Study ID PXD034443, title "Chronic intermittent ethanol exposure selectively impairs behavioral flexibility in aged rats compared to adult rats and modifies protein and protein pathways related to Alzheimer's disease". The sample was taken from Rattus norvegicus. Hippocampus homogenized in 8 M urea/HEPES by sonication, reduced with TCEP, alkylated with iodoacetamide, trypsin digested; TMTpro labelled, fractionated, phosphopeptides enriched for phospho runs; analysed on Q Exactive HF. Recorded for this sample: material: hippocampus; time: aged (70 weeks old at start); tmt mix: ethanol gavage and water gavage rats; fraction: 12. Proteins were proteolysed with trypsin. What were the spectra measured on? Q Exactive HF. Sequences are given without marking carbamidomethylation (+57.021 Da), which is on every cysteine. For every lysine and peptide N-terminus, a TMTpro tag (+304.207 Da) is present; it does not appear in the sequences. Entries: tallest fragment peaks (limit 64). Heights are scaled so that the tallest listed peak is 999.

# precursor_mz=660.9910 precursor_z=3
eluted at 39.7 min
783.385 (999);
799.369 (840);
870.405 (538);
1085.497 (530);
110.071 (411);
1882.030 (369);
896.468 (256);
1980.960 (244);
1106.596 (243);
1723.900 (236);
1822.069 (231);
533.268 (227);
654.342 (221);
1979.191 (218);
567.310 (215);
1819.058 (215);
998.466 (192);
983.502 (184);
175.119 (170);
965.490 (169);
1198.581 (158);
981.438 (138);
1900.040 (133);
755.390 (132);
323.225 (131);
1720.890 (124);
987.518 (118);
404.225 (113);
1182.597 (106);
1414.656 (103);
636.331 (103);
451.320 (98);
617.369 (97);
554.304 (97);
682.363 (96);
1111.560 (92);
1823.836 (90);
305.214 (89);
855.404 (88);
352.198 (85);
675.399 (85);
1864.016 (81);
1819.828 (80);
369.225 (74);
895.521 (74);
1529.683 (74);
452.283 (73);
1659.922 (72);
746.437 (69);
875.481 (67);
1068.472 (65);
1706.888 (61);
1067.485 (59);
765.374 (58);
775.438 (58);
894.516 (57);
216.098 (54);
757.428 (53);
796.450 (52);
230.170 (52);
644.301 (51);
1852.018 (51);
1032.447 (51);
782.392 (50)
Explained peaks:
y(1) 175.119
y(3) 404.225
y(4) 533.268
y(6) 799.369
y(7) 870.405
y(8) 998.466
y(9) 1085.497
y(10) 1198.581
y(12) 1414.656
y(13) 1529.683
b(1) 452.283
b(2) 567.310
b(3) 654.342
b(4) 783.385
b(5) 896.468
b(6) 983.502
b(7) 1111.560
b(8) 1182.597
y(5)-H2O 644.301
y(8)-NH3 981.438
y(9)-H2O 1067.485
y(9)-NH3 1068.472
b(3)-H2O 636.331
b(4)-H2O 765.374
b(6)-H2O 965.490
a(4) 755.390
parent 1980.960
int(SQ) 216.098
imm(H) 110.071
intact tag 305.214
Call: FDSELSQAHEETQR
Estimated confidence: near certain, 99%
Not ruled out: none found
PTMs: only the fixed ones; Chemical formula: C77[13C]7H130N22[15N]2O31; Theoretical neutral mass: 1979.9509 Da; Precursor mass error: +0.1 ppm; Share of listed intensity explained: 64%; Bonds covered: 11 of 13; Protein's organism: Rattus norvegicus; Order not fixed by the main ion series: H9-E10, T12-Q13